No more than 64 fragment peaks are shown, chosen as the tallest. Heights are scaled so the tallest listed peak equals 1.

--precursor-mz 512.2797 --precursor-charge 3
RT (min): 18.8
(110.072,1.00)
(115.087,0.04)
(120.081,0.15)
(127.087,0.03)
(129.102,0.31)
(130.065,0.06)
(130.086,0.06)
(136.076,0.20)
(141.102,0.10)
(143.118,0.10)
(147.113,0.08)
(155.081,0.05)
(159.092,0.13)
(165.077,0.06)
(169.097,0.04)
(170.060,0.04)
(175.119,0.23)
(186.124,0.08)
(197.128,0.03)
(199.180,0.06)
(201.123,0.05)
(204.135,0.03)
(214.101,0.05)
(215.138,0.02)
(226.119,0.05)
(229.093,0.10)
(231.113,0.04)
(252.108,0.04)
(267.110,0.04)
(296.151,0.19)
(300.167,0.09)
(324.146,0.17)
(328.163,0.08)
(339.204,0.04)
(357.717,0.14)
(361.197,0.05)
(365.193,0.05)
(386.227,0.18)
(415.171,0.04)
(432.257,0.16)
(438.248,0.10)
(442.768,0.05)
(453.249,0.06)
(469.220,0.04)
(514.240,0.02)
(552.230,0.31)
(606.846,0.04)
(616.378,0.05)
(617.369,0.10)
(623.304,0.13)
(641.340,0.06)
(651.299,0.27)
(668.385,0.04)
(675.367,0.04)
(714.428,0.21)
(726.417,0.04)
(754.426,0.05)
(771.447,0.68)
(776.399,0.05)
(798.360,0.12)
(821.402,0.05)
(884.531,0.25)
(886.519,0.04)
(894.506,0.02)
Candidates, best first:
- HWGGNVLGPK(cam)SVAR (90%)
Backbone bonds with an ion: 8 of 13; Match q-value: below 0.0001; Source protein: Large ribosomal subunit protein eL8 (RPL7A, P62424); Organism: Homo sapiens
Peaks accounted for:
y1	175.12
y4	432.26
y5	617.37
y6	714.43
y6^2	357.72
y7	771.45
y7^2	386.23
y8	884.53
y8^2	442.77
b2	324.15
b5	552.23
b6	651.30
b8	821.40
y7-17	754.43
a2	296.15
a6	623.30
int. GP-28	127.09
int. GP	155.08
int. GGN	229.09
int. GGNV	328.16
int. WGGN	415.17
H immonium	110.07
W immonium	159.09

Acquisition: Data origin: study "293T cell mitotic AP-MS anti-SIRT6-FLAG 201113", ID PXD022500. The sample is from Homo sapiens. The sample: strain: HEK293T; material: cells; treatment: paclitaxel (mitotic arrest); time: mitosis; medium: DMEM with 10% fetal bovine serum; extract: anti-FLAG immunoprecipitation, in-gel digest. The digesting enzyme was trypsin. Data were collected with HCD fragmentation on Q Exactive HF.